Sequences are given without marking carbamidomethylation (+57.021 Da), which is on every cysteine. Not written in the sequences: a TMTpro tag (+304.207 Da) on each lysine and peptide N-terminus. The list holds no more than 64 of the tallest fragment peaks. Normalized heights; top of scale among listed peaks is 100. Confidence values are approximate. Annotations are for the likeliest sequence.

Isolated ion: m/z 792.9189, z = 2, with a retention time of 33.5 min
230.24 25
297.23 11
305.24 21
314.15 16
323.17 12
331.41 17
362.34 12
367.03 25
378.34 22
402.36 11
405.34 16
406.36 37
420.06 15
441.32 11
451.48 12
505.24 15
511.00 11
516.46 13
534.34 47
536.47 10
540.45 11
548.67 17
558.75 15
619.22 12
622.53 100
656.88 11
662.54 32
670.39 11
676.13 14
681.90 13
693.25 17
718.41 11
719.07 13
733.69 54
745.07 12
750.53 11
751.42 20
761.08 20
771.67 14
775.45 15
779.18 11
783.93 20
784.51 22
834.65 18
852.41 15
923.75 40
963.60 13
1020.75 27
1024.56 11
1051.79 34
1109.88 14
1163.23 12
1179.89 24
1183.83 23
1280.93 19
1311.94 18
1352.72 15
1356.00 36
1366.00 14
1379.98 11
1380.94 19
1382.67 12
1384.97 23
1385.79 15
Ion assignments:
ion	m/z
y3	331.41
y4	402.36
y6	622.53
y7	751.42
y9	923.75
y10	1051.79
y11	1179.89
b1	406.36
b2	534.34
b3	662.54
b4	733.69
b5	834.65
b6	963.60
b7	1020.75
b8	1183.83
b10	1311.94
b2-H2O	516.46
a1	378.34
precursor-H2O^2+	783.93
Candidates:
1) TQQATEGYAGVR, near certain, 99%
Modified residues: only the fixed ones | Calculated monoisotopic mass: 1583.8228 Da | Error: +0.3 ppm | Bond coverage: 10 of 11 | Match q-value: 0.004 | Protein: Dystonin (Dst, Q91ZU6) | Species: Mus musculus | Termini: one end was not made by the enzyme

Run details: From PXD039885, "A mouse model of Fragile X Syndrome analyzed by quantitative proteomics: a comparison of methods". Biological source: Mus musculus. The sample: material: cerebellum; tmt mix: wild type and Fmr1 knockout. Digestion protease: trypsin. Mass spectrometer: Orbitrap Eclipse. Fragmentation method: HCD. Fragment tolerance: 0.5 m/z.